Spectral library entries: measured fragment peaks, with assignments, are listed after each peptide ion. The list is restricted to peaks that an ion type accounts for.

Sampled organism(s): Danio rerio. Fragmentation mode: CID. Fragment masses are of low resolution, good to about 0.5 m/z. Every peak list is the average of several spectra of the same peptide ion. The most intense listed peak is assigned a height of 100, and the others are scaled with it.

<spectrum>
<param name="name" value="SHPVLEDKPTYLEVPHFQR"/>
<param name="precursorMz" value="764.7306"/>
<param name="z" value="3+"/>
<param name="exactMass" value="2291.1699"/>
<peaks>
  <ion mz="225.00" intensity="8" ann="b2"/>
  <ion mz="684.40" intensity="47" ann="y5"/>
  <ion mz="685.40" intensity="20" ann="y5 M+1"/>
  <ion mz="690.40" intensity="20" ann="y17³⁺"/>
  <ion mz="690.80" intensity="6" ann="b12²⁺"/>
  <ion mz="755.20" intensity="9" ann="b13²⁺"/>
  <ion mz="758.00" intensity="22" ann="y12²⁺"/>
  <ion mz="783.60" intensity="10" ann="y6"/>
  <ion mz="805.00" intensity="18" ann="b14²⁺"/>
  <ion mz="815.40" intensity="9" ann="y13²⁺"/>
  <ion mz="986.00" intensity="6" ann="y16²⁺"/>
  <ion mz="1025.60" intensity="14" ann="y8"/>
  <ion mz="1034.60" intensity="100" ann="y17²⁺"/>
  <ion mz="1104.60" intensity="3" ann="b10"/>
  <ion mz="1386.80" intensity="6" ann="y11"/>
  <ion mz="1609.00" intensity="4" ann="b14"/>
</peaks>
</spectrum>
Estimated probability: 99%

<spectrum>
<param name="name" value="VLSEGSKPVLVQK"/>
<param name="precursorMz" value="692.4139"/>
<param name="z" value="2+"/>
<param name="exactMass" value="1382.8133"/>
<peaks>
  <ion mz="274.80" intensity="15" ann="y2"/>
  <ion mz="411.00" intensity="18" ann="b4-H2O"/>
  <ion mz="470.20" intensity="10" ann="y4-NH3"/>
  <ion mz="478.00" intensity="26" ann="y9²⁺"/>
  <ion mz="543.00" intensity="27" ann="y10²⁺"/>
  <ion mz="569.20" intensity="11" ann="y5-NH3"/>
  <ion mz="573.00" intensity="11" ann="b6"/>
  <ion mz="577.20" intensity="19" ann="y11-H2O²⁺"/>
  <ion mz="586.20" intensity="100" ann="y5"/>
  <ion mz="642.60" intensity="49" ann="y12²⁺"/>
  <ion mz="683.60" intensity="59" ann="p-H2O²⁺"/>
  <ion mz="701.20" intensity="11" ann="b7"/>
  <ion mz="811.40" intensity="11" ann="y7"/>
  <ion mz="897.40" intensity="13" ann="b9"/>
  <ion mz="898.40" intensity="17" ann="y8"/>
  <ion mz="938.40" intensity="9" ann="y9-NH3"/>
  <ion mz="955.40" intensity="35" ann="y9"/>
  <ion mz="1010.40" intensity="17" ann="b10"/>
  <ion mz="1109.40" intensity="26" ann="b11"/>
  <ion mz="1110.40" intensity="18" ann="b11 M+1"/>
  <ion mz="1171.40" intensity="18" ann="y11"/>
  <ion mz="1220.60" intensity="11" ann="b12-NH3"/>
  <ion mz="1237.60" intensity="19" ann="b12"/>
  <ion mz="1238.40" intensity="10" ann="b12 M+1"/>
</peaks>
</spectrum>
Estimated probability: 99%

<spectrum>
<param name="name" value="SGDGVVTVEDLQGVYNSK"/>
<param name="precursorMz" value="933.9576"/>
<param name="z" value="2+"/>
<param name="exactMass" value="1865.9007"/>
<peaks>
  <ion mz="348.20" intensity="34" ann="y3"/>
  <ion mz="497.20" intensity="15" ann="b6-H2O"/>
  <ion mz="511.40" intensity="67" ann="y4"/>
  <ion mz="515.20" intensity="34" ann="b6"/>
  <ion mz="667.40" intensity="100" ann="y6"/>
  <ion mz="697.40" intensity="39" ann="b8-H2O"/>
  <ion mz="698.60" intensity="17" ann="b8-H2O M+1"/>
  <ion mz="908.40" intensity="20" ann="y8"/>
  <ion mz="925.00" intensity="35" ann="p-H2O²⁺"/>
  <ion mz="1023.60" intensity="33" ann="y9"/>
  <ion mz="1072.60" intensity="23" ann="b11"/>
  <ion mz="1134.60" intensity="14" ann="y10-H2O"/>
  <ion mz="1152.60" intensity="68" ann="y10"/>
  <ion mz="1200.80" intensity="22" ann="b12"/>
  <ion mz="1251.80" intensity="34" ann="y11"/>
  <ion mz="1252.80" intensity="18" ann="y11 M+1"/>
  <ion mz="1352.80" intensity="72" ann="y12"/>
  <ion mz="1353.80" intensity="61" ann="y12 M+1"/>
  <ion mz="1356.80" intensity="26" ann="b14"/>
  <ion mz="1451.80" intensity="20" ann="y13"/>
  <ion mz="1452.80" intensity="21" ann="y13 M+1"/>
  <ion mz="1519.80" intensity="25" ann="b15"/>
  <ion mz="1520.80" intensity="20" ann="b15 M+1"/>
</peaks>
</spectrum>
Estimated probability: 99%

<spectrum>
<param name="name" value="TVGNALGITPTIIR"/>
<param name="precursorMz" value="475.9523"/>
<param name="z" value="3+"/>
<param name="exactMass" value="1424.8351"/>
<peaks>
  <ion mz="201.00" intensity="9" ann="b2"/>
  <ion mz="300.20" intensity="41" ann="y5²⁺"/>
  <ion mz="350.80" intensity="23" ann="y6²⁺"/>
  <ion mz="363.80" intensity="13" ann="b8²⁺"/>
  <ion mz="405.40" intensity="11" ann="b9-H2O²⁺"/>
  <ion mz="414.20" intensity="60" ann="b9²⁺"/>
  <ion mz="435.80" intensity="12" ann="y8²⁺"/>
  <ion mz="470.00" intensity="100" ann="p-H2O³⁺"/>
  <ion mz="502.40" intensity="6" ann="y4"/>
  <ion mz="538.40" intensity="7" ann="b6-H2O"/>
  <ion mz="582.40" intensity="9" ann="y5-NH3"/>
  <ion mz="599.40" intensity="52" ann="y5"/>
  <ion mz="613.80" intensity="9" ann="y12²⁺"/>
  <ion mz="700.60" intensity="17" ann="y6"/>
  <ion mz="701.60" intensity="9" ann="y6 M+1"/>
  <ion mz="726.40" intensity="9" ann="b8"/>
  <ion mz="827.40" intensity="7" ann="b9"/>
</peaks>
</spectrum>
Estimated probability: 99%

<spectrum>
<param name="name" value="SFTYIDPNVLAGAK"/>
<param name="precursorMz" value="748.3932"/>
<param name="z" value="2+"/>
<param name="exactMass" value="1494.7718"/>
<peaks>
  <ion mz="275.00" intensity="8" ann="y3"/>
  <ion mz="336.00" intensity="13" ann="b3"/>
  <ion mz="346.00" intensity="9" ann="y4"/>
  <ion mz="499.20" intensity="18" ann="b4"/>
  <ion mz="594.20" intensity="27" ann="b5-H2O"/>
  <ion mz="612.20" intensity="14" ann="b5"/>
  <ion mz="672.40" intensity="9" ann="y7"/>
  <ion mz="704.80" intensity="8" ann="y13²⁺"/>
  <ion mz="709.20" intensity="10" ann="b6-H2O"/>
  <ion mz="727.20" intensity="20" ann="b6"/>
  <ion mz="739.20" intensity="100" ann="p-H2O²⁺"/>
  <ion mz="769.40" intensity="53" ann="y8"/>
  <ion mz="770.40" intensity="29" ann="y8 M+1"/>
  <ion mz="884.40" intensity="97" ann="y9"/>
  <ion mz="885.40" intensity="66" ann="y9 M+1"/>
  <ion mz="997.40" intensity="71" ann="y10"/>
  <ion mz="998.40" intensity="24" ann="y10 M+1"/>
  <ion mz="1160.60" intensity="28" ann="y11"/>
  <ion mz="1349.60" intensity="10" ann="b13"/>
</peaks>
</spectrum>
Estimated probability: 99%